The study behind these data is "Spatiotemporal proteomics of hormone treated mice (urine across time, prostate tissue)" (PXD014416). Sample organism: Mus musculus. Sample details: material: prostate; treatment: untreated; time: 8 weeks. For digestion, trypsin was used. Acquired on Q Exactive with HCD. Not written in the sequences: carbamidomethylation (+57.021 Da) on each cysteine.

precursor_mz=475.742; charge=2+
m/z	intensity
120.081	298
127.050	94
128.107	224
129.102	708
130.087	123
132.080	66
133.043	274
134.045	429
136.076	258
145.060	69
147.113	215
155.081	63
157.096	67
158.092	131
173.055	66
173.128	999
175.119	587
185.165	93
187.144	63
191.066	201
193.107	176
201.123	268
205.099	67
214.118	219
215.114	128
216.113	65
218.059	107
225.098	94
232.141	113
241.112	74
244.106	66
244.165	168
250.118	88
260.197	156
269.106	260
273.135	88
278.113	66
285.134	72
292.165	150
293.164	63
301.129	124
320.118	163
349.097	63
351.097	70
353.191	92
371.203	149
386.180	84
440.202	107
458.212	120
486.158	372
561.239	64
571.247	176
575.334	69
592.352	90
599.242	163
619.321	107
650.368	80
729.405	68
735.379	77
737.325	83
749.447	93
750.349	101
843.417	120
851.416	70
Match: VTMTFHSK
Certainty: near certain, 99%
Other candidates: none found
Modifications: none
Molecular formula: C42H67N11O12S
Explained intensity: 30%
Backbone bonds with an ion: 5 of 7
Source protein: Cysteine dioxygenase type 1 (Cdo1, P60334)
Residues: 177-184
Precursor neutral mass: 949.469 Da
Fragment matches:
120.081  imm F
129.102  y1-H2O
130.087  y1-NH3
147.113  y1
173.128  a2
201.123  b2
353.191  y3-H2O
371.203  y3
386.180  internal TFH
619.321  y5
851.416  y7